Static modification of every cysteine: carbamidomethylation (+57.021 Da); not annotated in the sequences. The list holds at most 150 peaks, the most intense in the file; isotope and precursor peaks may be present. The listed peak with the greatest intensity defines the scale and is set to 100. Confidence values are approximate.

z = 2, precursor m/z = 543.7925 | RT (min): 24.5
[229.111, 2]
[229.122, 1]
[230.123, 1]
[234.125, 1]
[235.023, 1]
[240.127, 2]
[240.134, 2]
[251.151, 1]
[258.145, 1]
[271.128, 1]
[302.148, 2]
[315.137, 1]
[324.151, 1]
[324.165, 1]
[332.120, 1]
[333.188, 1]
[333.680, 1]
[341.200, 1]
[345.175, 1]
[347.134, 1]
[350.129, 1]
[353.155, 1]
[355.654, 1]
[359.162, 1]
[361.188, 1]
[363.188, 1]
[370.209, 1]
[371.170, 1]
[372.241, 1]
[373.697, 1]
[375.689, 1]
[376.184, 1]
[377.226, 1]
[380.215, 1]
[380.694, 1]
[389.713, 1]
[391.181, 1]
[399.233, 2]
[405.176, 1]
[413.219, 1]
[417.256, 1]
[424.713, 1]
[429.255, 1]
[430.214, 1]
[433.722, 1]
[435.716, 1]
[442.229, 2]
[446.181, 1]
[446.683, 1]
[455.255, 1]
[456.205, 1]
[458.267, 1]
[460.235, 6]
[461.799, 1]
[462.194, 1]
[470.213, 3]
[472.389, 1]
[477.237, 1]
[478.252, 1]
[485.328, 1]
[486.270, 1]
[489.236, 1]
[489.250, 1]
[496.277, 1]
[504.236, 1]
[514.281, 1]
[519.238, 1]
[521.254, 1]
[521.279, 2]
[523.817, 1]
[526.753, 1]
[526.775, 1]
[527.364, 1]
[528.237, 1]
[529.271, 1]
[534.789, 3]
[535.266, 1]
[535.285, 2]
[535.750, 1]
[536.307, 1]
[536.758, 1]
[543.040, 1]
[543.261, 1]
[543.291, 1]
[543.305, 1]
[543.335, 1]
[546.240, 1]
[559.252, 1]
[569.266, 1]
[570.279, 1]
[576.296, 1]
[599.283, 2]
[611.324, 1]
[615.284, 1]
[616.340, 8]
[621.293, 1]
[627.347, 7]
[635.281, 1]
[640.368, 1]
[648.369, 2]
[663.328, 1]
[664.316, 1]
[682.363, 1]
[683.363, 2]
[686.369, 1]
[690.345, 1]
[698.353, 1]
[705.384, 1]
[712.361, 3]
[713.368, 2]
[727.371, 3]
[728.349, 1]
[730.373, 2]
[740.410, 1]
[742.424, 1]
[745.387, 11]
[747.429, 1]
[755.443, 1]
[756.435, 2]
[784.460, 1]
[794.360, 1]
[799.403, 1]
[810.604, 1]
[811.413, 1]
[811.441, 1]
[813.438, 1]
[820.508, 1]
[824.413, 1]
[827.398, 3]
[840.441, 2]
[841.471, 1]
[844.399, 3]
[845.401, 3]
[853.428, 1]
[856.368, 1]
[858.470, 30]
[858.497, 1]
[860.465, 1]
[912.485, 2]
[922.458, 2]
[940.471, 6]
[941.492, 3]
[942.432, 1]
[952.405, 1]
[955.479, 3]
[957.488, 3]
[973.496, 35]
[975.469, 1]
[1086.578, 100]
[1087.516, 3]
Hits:
1. LDLERPSEK (99%)
Modifications: none | Mass error: -1.1 ppm | Matched intensity: 62% | Backbone bonds with an ion: 8 of 8 | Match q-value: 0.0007 | Protein: Ubiquinol oxidase subunit 2 (qoxA, A0A0H3C994) | Protein positions: 262-270 | Neutral mass: 1085.570 Da | Peptide ends: one end was not made by the enzyme
Annotated peaks: 363.188 = y(3), 460.235 = y(4), 616.340 = y(5), 745.387 = y(6), 858.470 = y(7), 973.496 = y(8), 229.122 = b(2), 627.347 = b(5), 811.441 = b(7), 940.471 = b(8), 258.145 = y(2)-H2O, 345.175 = y(3)-H2O, 442.229 = y(4)-H2O, 727.371 = y(6)-H2O, 728.349 = y(6)-NH3, 955.479 = y(8)-H2O, 478.252 = y(8)-H2O^2, 922.458 = b(8)-H2O, 912.485 = a(8), 534.789 = parent-H2O^2, 1086.578 = parent, 399.233 = int(LER)

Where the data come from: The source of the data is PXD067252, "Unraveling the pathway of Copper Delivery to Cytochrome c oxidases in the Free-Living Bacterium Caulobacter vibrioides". Sample origin: Caulobacter vibrioides NA1000. Digestion: trypsin. MS instrument: timsTOF Pro.